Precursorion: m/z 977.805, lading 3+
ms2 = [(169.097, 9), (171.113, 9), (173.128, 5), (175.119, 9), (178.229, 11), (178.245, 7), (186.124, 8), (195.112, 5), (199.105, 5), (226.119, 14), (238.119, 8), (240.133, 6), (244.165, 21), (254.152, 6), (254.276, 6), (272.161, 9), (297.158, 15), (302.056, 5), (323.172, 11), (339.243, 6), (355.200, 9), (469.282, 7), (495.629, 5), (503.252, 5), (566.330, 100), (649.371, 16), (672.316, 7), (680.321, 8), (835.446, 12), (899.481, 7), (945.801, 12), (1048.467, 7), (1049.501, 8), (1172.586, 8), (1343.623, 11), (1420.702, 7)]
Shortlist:
#1 VATLAEGKEWSLESSPAQNWT(+79.97)PPQPK - 90%
Matched intensity: 70% | Cleavages seen: 8 of 25 | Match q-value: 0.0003 | From protein: ADP-ribosylation factor GTPase-activating protein 1 (Arfgap1, Q9EPJ9) | Location: 115-140 | Species: Mus musculus | Measured neutral mass: 2930.393 Da
Labelled peaks: 169.10 [int. PA], 171.11 [b2], 186.12 [int. GK], 195.11 [int. PP], 226.12 [int. PQ], 244.17 [y2], 254.15 [b3-H2O], 272.16 [b3], 297.16 [int. PAQ], 323.17 [int. PPQ], 355.20 [y3-NH3], 469.28 [y4], 566.33 [y5], 649.37 [y6-H3PO4], 672.32 [y11++], 835.45 [y7-H3PO4], 899.48 [b9], 1172.59 [b11], 1343.62 [y11]

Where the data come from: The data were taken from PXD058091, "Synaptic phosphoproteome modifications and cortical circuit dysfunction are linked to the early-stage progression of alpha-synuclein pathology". The sample under study is from Mus musculus. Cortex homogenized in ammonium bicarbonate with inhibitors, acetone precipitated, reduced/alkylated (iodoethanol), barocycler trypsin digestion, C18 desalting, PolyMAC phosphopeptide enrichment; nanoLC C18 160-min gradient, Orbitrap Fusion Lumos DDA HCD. Experimental condition: strain: C57; material: sensorimotor cortex homogenate; treatment: monomeric alpha-synuclein (control); time: 3 months post-injection; extract: phosphopeptide enrichment (PolyMAC). Enzyme: trypsin. Mass spectrometer Orbitrap Fusion Lumos, fragmentation HCD.